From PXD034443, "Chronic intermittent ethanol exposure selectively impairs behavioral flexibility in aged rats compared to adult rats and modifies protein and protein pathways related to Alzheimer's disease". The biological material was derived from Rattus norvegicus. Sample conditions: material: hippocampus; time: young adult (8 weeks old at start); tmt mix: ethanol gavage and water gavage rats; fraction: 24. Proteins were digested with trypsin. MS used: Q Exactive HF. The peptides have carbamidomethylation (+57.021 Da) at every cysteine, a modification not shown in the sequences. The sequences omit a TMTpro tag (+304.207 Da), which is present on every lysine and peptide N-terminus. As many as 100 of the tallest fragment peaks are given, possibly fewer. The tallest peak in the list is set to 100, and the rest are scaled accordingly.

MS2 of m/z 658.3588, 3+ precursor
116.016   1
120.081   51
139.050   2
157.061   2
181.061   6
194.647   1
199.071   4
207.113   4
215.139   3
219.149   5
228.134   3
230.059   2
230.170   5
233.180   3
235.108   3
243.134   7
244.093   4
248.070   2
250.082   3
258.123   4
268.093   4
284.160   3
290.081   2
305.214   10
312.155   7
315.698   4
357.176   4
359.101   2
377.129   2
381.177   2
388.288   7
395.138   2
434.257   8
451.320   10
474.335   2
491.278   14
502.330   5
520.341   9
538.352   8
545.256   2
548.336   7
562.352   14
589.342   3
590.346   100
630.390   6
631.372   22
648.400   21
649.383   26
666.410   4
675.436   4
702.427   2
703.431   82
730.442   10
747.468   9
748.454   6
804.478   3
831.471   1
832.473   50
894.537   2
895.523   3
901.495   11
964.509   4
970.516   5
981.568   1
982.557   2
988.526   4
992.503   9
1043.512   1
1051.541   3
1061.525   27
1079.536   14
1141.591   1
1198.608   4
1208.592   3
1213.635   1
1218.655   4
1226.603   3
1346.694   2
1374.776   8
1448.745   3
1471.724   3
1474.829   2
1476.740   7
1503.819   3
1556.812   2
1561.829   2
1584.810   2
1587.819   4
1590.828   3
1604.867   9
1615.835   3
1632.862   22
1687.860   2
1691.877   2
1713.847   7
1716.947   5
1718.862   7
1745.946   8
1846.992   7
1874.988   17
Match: not identified
Observed mass: 1972.055 Da